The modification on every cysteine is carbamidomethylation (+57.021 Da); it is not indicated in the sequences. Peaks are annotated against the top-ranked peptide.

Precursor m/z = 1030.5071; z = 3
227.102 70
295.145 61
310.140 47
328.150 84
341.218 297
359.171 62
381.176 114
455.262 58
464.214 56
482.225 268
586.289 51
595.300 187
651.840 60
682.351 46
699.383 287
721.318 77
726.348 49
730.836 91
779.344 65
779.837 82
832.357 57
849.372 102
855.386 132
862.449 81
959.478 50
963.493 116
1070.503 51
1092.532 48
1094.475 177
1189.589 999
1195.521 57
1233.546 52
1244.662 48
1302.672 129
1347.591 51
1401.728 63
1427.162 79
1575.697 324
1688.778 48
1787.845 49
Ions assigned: 341.218 = y3+ +PPK; 455.262 = y4+ +N; 699.383 = y6+ +PF; 862.449 = y7+ +Y; 963.493 = y8+ +T; 1092.532 = y9+ +E; 1189.589 = y10+ +P; 595.300 = y10++; 1302.672 = y11+ +I; 651.840 = y11++; 1401.728 = y12+ +V; 381.176 = b4+; 482.225 = b5+ +T; 726.348 = b7+ +PF; 855.386 = b8+ +E; 1233.546 = b12+; 1347.591 = b13+ +N; 1575.697 = b15+ +LD; 1688.778 = b16+ +I; 1787.845 = b17+ +V; 682.351 = y6-NH3+; 586.289 = y10-H2O++; 464.214 = b5-H2O+; 227.102 = internal-PE; 310.140 = internal-PET-H2O; 328.150 = internal-PET; 359.171 = internal-PFN
Top hit: GPPETPFEGGTYNLDIVIPETYPFNPPK
How sure: 99%
Lower-ranked matches: -
Elemental formula: C145H209N31O44
Calculated monoisotopic mass: 3088.5070 Da
Explained intensity: 79%
Cleavages seen: 16 of 27
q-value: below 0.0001
Species: Nematostella vectensis

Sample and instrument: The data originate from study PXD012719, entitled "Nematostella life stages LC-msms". Source organism: Nematostella vectensis. The digesting enzyme was trypsin. Mass spectrometer Q Exactive, fragmentation HCD.